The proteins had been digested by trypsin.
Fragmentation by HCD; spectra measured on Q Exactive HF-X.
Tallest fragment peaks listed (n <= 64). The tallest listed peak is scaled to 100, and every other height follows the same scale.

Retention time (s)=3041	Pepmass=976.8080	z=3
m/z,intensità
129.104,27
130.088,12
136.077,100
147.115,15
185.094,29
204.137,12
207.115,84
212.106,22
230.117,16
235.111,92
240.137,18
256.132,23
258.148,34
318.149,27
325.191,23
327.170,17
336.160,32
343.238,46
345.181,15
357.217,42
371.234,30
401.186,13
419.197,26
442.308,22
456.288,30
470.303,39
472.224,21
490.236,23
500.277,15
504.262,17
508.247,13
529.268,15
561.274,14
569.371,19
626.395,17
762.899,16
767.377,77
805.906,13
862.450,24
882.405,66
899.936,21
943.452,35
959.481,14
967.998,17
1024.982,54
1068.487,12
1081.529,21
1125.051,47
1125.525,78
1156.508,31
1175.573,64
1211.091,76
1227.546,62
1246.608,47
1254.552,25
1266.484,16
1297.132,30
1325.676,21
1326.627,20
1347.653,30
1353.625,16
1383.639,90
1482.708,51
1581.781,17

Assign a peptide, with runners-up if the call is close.
YATTAATSLYSGPYKVEGWN[Deamidated]GTNNSFK (confidence 98%)

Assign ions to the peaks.
129.104,y1-H2O
130.088,y1-NH3
136.077,imm(Y)
147.115,y1
207.115,a2
235.111,b2
318.149,b3-H2O
336.160,b3
345.181,internal-ATTA
357.217,internal-KVE
419.197,b4-H2O
472.224,internal-VEGW
490.236,b5-H2O
508.247,b5
561.274,b6-H2O
767.377,y7
882.405,y8
899.936,y16 2+
943.452,y17 2+
1024.982,y18 2+
1068.487,y9
1081.529,y19 2+
1125.051,y20 2+
1175.573,y21 2+
1211.091,y22 2+
1246.608,y23 2+
1254.552,y11
1297.132,y24 2+
1347.653,y25 2+
1353.625,y12

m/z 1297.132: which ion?
The peak at m/z 1297.132 is assigned to y24 2+, which represents the last 24 residues (TAATSLYSGPYKVEGWNGTNNSFK), charge 2+.